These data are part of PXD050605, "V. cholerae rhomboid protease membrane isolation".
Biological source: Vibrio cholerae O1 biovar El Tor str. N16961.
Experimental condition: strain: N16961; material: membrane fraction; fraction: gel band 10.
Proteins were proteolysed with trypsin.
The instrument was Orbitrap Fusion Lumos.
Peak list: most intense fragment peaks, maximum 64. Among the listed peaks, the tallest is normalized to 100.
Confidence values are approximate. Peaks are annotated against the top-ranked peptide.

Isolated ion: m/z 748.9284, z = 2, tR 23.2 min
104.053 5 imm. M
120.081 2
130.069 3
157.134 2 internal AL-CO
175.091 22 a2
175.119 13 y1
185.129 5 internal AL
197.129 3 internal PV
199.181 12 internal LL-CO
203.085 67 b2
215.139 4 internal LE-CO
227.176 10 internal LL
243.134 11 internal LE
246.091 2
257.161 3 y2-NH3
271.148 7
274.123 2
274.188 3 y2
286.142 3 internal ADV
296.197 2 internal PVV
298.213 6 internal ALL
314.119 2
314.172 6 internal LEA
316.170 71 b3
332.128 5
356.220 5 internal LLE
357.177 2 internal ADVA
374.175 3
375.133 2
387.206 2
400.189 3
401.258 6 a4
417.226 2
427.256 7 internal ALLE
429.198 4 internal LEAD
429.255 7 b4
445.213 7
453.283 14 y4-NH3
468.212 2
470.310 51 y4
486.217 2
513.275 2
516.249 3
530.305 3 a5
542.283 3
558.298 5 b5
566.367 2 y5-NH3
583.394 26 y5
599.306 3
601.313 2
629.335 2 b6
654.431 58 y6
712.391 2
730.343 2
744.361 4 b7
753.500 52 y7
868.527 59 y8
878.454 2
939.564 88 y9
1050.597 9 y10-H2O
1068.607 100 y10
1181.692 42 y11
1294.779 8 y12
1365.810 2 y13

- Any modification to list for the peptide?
  No.

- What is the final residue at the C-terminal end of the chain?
  R (arginine).

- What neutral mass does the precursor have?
  From (m/z − 1.00728) × 2 we get 1495.842 Da.

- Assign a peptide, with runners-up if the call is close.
  #1 MALLEADVALPVVR (99%)